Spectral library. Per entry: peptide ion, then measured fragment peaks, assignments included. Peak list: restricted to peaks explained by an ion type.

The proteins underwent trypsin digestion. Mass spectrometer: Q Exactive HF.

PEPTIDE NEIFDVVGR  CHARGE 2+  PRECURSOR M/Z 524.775
120.081 78 immonium F
158.092 29 y1-NH3
175.118 57 y1
216.098 52 a2
226.082 28 b2-H2O
232.140 41 y2
244.093 55 b2
331.213 21 y3
430.278 74 y4
545.299 39 y5
692.369 100 y6
805.453 41 y7
Est. probability: 0.99

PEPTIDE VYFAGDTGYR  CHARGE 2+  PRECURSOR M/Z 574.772
120.081 48 immonium F
136.076 100 immonium Y
158.093 5 y1-NH3
159.076 8 TG internal
175.119 31 y1
217.081 4 DT internal
235.144 32 a2
263.139 12 b2
496.251 30 y4
668.297 13 y6
739.331 18 y7
886.407 23 y8
Est. probability: 0.98

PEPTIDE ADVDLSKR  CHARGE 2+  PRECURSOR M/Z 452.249
158.092 21 y1-NH3
159.077 37 a2
175.119 97 y1
187.071 33 b2
258.146 17 a3
286.186 7 y2-NH3
303.213 10 y2
390.247 46 y3
486.310 8 y4-NH3
503.332 70 y4
600.340 8 y5-H2O
601.334 9 y5-NH3
618.357 100 y5
717.423 24 y6
832.453 13 y7
Est. probability: 0.99